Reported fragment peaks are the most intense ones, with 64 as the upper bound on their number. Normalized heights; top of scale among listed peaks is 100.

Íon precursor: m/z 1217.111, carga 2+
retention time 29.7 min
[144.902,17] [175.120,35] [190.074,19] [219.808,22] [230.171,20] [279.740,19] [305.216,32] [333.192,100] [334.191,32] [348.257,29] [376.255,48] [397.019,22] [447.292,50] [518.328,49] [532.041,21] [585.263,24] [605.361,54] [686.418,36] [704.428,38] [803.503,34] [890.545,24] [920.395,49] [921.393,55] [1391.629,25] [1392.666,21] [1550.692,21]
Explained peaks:
y(1) +R	175.120
y(3) +SA	333.192
y(9)	920.395
b(1) +[+304.2071]-A	376.255
b(2) +A	447.292
b(3) +A	518.328
b(4) +S	605.361
b(5) +V	704.428
b(6) +V	803.503
b(7) +S	890.545
y(6)-NH3	585.263
b(5)-H2O	686.418
a(1)	348.257
whole tag	305.216
y(9) M+1	921.393
Top hit: [+304.2071]-AAASVVSGPPVASDC[+57.0215]ASPGDSAR [90%]
Elemental formula: C94[13C]7H166N28[15N]2O37S
Monoisotopic mass: 2432.1926 Da
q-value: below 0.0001
Order not fixed by the main ion series: G8-D14, C15-D20, S21-A22

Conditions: Organism(s): Mus musculus. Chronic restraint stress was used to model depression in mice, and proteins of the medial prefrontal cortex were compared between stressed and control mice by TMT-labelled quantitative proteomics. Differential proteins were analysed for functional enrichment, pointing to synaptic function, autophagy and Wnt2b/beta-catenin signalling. Sample details: material: medial prefrontal cortex. The proteins had been digested by trypsin. Instrument: Orbitrap Fusion Lumos.